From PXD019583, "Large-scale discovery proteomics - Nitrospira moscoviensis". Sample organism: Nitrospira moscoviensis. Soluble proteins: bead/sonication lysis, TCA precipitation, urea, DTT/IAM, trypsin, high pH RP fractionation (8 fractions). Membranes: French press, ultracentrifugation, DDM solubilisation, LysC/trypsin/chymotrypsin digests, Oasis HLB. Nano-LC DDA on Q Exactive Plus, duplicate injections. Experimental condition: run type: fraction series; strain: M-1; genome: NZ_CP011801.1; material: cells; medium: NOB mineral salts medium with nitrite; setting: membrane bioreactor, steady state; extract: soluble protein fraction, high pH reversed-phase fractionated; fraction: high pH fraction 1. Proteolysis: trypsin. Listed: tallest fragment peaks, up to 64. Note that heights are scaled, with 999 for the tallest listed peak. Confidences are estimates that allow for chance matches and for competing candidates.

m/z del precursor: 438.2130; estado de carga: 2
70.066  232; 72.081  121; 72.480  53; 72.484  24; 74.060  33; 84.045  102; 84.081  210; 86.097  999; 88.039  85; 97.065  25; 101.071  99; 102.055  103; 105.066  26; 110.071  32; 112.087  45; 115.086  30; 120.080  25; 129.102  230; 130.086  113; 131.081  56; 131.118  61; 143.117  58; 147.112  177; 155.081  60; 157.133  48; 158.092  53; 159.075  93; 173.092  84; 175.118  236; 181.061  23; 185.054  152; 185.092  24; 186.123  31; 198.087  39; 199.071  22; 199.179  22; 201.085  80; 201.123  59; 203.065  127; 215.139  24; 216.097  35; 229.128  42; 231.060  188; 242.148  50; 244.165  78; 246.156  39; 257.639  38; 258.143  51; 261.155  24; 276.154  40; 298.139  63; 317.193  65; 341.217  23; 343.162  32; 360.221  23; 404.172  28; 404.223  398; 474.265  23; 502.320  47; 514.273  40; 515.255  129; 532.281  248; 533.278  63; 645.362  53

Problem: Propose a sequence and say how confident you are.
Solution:
1. DDLQSAAR [very high]

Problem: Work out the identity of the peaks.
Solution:
86.10: immonium L/I
404.22: y4
532.28: y5
175.12: y1
231.06: b2
515.26: y5-NH3
203.07: a2
84.05: immonium Q-NH3
101.07: immonium Q
159.08: internal-SA
88.04: a1
317.19: y3
131.08: internal-SA-CO
158.09: y1-NH3
645.36: y6
242.15: internal-LQ
112.09: immonium R-NH3
229.13: y2-NH3
514.27: y5-H2O
246.16: y2
198.09: internal-QS-H2O
257.64: y5-H2O^2
216.10: internal-QS